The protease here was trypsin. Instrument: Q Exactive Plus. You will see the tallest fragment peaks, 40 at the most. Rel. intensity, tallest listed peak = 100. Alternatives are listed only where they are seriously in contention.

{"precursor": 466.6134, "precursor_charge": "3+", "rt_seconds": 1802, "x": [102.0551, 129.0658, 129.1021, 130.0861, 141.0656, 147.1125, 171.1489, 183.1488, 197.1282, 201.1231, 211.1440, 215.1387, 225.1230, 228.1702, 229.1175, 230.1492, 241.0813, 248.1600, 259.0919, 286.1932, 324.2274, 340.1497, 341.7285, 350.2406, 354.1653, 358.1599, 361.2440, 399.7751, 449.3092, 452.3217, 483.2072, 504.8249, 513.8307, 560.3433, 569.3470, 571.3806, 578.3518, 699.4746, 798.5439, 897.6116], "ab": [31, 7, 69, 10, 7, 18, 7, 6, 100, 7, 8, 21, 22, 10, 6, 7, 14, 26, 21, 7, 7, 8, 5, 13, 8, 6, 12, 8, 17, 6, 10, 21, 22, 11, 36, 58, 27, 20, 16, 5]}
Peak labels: 147.11 [y1 +K], 248.16 [y2 +T], 361.24 [y3 +I], 571.38 [y5 +PI], 286.19 [y5++], 699.47 [y6 +K], 350.24 [y6++], 798.54 [y7 +V], 399.78 [y7++], 897.61 [y8 +V], 449.31 [y8++], 513.83 [y9++ +E], 578.35 [y10++ +E], 129.10 [y1-H2O], 130.09 [y1-NH3], 230.15 [y2-H2O], 341.73 [y6-NH3++], 504.82 [y9-H2O++], 569.35 [y10-H2O++], 225.12 [b2-H2O], 354.17 [b3-H2O], 483.21 [b4-H2O], 102.06 [a1], 215.14 [a2], 183.15 [internal PI-CO], 201.12 [internal EV-CO], 211.14 [internal PI], 228.17 [internal VK], 229.12 [internal EV], 241.08 [internal EE-H2O], 259.09 [internal EE], 324.23 [internal PII], 340.15 [internal EEV-H2O], 358.16 [internal EEV], 452.32 [internal KPII]
Interpretation: ELEEVVKPIITK, confident
Modified residues: none | Elemental formula: C64H112N14O20 | Monoisotopic mass: 1396.8177 Da | Backbone bonds with an ion: 9 of 11 | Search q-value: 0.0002 | Neutral mass: 1396.818 Da